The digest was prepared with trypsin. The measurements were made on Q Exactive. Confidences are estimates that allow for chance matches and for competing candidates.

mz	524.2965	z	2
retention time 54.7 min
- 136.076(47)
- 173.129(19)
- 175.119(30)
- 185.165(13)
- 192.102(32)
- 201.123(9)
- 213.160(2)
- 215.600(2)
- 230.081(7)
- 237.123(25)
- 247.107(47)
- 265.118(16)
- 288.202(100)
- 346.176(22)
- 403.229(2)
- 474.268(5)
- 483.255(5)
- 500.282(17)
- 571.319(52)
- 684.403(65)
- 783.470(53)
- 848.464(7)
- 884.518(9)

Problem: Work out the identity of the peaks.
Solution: 288.202 is y2, 684.403 is y6, 783.470 is y7, 571.319 is y5, 136.076 is imm(Y), 247.107 is b2-18, 175.119 is y1, 237.123 is a2, 346.176 is b3-18, 173.129 is internal-TV-28, 500.282 is y4, 265.118 is b2, 185.165 is internal-VI-28, 884.518 is y8, 201.123 is internal-TV, 483.255 is y4-17, 213.160 is internal-VI, 403.229 is y3

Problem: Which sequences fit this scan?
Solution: YTVIAPDLR - firm, 99%

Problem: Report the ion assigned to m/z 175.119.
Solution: m/z 175.119 is due to y1, that is, the last residue (R), charge 1+.